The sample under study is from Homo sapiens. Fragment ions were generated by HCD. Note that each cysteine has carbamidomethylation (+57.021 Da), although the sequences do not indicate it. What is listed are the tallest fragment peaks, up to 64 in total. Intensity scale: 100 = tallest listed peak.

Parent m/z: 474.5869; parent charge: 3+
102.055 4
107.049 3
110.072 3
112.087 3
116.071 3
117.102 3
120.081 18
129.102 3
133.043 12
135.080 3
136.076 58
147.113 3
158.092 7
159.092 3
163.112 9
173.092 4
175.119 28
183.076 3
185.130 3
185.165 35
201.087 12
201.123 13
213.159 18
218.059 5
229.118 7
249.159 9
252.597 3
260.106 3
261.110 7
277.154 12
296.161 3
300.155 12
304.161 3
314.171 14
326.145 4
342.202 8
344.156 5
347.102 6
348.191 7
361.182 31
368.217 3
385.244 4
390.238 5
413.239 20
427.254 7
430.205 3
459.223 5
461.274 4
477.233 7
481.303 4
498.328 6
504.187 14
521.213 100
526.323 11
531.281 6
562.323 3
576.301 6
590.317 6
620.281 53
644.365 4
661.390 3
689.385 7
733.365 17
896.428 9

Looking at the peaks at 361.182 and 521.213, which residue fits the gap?
With a residue mass of 160.031, cysteine (C) with carbamidomethylation matches the gap of 160.031.

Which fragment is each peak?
{"175.119": "y1 +R", "304.161": "y2 +E", "361.182": "y3 +G", "521.213": "y4 +C", "261.110": "y4²⁺", "620.281": "y5 +V", "733.365": "y6 +L", "896.428": "y7 +Y", "213.159": "b2 +LV", "342.202": "b3 +E", "413.239": "b4 +A", "526.323": "b5 +L", "689.385": "b6 +Y", "158.092": "y1-NH3", "344.156": "y3-NH3", "504.187": "y4-NH3", "252.597": "y4-NH3²⁺", "185.165": "a2", "385.244": "a4", "498.328": "a5", "661.390": "a6", "173.092": "int. EA-CO", "183.076": "int. EA-H2O", "185.130": "int. AL", "201.087": "int. EA", "201.123": "int. VE-CO", "218.059": "int. CG", "229.118": "int. VE", "249.159": "int. LY-CO", "260.106": "int. VC", "277.154": "int. LY", "296.161": "int. EAL-H2O", "300.155": "int. VEA", "314.171": "int. EAL", "347.102": "int. CGE", "348.191": "int. ALY", "390.238": "int. LYL", "461.274": "int. ALYL", "477.233": "int. EALY", "102.055": "immonium E", "112.087": "immonium R-NH3", "133.043": "immonium C(cam)", "136.076": "immonium Y"}

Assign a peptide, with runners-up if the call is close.
LVEALYLVCGER
Confidence: 0.99

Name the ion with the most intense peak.
What appears at m/z 521.213 is y4, namely the last 4 residues (CGER), charge 1+.

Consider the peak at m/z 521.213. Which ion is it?
The peak at m/z 521.213 comes from y4, that is, the last 4 residues (CGER), charge 1+.

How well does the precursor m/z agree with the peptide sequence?
The m/z calculates to 474.5868, so the error is +0.3 ppm.